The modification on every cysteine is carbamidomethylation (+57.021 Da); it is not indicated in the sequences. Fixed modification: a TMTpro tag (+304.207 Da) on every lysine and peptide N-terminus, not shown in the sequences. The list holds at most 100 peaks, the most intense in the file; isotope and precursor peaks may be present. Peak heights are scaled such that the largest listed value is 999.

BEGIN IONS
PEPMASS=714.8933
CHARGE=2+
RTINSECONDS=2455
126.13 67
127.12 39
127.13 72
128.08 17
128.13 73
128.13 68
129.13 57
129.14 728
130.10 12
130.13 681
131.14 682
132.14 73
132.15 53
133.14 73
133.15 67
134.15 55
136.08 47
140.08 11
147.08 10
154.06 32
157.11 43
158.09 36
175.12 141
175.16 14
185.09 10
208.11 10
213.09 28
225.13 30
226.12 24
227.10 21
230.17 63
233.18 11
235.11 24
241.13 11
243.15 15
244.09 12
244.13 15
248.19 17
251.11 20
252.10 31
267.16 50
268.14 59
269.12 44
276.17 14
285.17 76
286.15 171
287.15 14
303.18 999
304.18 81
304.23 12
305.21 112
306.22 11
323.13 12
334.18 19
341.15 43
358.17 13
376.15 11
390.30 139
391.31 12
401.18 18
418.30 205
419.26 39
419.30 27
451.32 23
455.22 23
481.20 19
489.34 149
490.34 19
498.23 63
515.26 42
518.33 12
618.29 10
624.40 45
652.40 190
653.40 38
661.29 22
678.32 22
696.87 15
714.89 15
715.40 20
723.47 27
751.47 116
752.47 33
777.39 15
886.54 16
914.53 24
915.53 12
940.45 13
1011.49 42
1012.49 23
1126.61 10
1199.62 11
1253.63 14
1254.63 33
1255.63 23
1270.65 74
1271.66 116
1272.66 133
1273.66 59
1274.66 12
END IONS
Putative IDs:
#1 IAYVYPDQR, 0.99
PTMs: only the fixed ones
Elemental formula: C60[13C]7H102N14[15N]2O18
Share of listed intensity explained: 84%
Bonds covered: 7 of 8
Order taken from the database: P6-D7
Interpreted peaks: {"175.12": "y1", "303.18": "y2", "515.26": "y4", "678.32": "y5", "777.39": "y6", "940.45": "y7", "1011.49": "y8", "418.30": "b1", "489.34": "b2", "652.40": "b3", "751.47": "b4", "914.53": "b5", "1126.61": "b7", "157.11": "y1-H2O", "158.09": "y1-NH3", "285.17": "y2-H2O", "286.15": "y2-NH3", "401.18": "y3-NH3", "498.23": "y4-NH3", "661.29": "y5-NH3", "390.30": "a1", "624.40": "a3", "723.47": "a4", "886.54": "a5", "714.89": "p^2+", "185.09": "internal PD-CO", "213.09": "internal PD", "235.11": "internal AY", "244.09": "internal DQ", "334.18": "internal AYV", "341.15": "internal PDQ", "376.15": "internal YPD", "136.08": "immonium Y", "305.21": "tag ion", "126.13": "reporter", "127.12": "reporter", "127.13": "reporter", "128.13": "reporter", "128.13": "reporter", "129.13": "reporter", "129.14": "reporter", "130.13": "reporter", "131.14": "reporter", "132.14": "reporter", "132.15": "reporter", "133.14": "reporter", "133.15": "reporter", "134.15": "reporter", "287.15": "y2-NH3 isotope", "304.18": "y2 isotope", "306.22": "tag ion isotope", "391.31": "a1 isotope", "419.30": "b1 isotope", "490.34": "b2 isotope", "653.40": "b3 isotope", "715.40": "p^2+ isotope", "752.47": "b4 isotope", "915.53": "b5 isotope", "1012.49": "y8 isotope"}

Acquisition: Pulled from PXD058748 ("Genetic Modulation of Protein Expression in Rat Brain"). The sample was obtained from Rattus norvegicus. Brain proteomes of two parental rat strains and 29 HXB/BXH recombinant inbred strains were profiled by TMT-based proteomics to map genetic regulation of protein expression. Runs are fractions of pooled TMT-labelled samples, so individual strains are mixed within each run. The sample: material: whole brain. Peptides were generated by digestion with trypsin. Fragmentation by HCD; spectra measured on Orbitrap Fusion.